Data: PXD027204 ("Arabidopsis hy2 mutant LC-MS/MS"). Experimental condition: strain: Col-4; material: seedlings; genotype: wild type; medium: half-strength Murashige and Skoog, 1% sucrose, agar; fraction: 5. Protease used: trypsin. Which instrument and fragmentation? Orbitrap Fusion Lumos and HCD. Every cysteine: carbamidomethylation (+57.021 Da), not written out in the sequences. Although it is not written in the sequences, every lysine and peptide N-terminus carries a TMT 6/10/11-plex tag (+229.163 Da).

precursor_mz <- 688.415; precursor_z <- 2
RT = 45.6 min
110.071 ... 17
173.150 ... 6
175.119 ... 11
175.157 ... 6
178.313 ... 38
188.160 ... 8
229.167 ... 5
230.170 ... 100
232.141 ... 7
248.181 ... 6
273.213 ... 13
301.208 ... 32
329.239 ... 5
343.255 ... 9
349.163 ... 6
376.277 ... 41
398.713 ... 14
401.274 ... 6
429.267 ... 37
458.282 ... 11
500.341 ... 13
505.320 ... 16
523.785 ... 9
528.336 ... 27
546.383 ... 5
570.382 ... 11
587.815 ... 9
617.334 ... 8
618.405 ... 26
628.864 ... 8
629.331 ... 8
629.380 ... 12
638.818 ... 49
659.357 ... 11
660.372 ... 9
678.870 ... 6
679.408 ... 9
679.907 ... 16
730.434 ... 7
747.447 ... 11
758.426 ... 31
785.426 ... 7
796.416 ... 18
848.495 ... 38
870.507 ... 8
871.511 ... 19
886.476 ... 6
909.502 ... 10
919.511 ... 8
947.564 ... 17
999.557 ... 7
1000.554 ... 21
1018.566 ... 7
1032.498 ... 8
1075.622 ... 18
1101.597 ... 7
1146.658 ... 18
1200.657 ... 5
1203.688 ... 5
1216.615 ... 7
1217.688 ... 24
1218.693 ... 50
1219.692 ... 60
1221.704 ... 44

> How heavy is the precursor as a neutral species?
A neutral mass of 1374.815 Da follows from (m/z − 1.00728) × 2.

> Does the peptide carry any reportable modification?
No, none to report.

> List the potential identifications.
AQVTELEK
Est. probability: 99%
Competing matches: none found

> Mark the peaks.
tag ion at 230.170, y1 at 376.277, y5 at 848.495, b2 at 429.267, b1 at 301.208, b5 at 758.426, b3 at 528.336, y3 at 618.405, b7 at 1000.554, b6 at 871.511, y7 at 1075.622, y6 at 947.564, y2 at 505.320, prec-NH3^2+ at 679.907, a3 at 500.341, a1 at 273.213, b4 at 629.380, y4 at 747.447, prec-H2O^2+ at 679.408, a5 at 730.434, a2 at 401.274

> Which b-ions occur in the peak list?
b1, b2, b3, b4, b5, b6 and b7.

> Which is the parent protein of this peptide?
Mitochondrial ATP synthase D chain-related protein (At2g38580, Q682E1), residues 289 to 296 (other genes whose proteins hold it: 2).

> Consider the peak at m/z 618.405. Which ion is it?
Identity of m/z 618.405: y3 - the last 3 residues (LEK), charge 1+.

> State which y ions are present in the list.
y1, y2, y3, y4, y5, y6 and y7.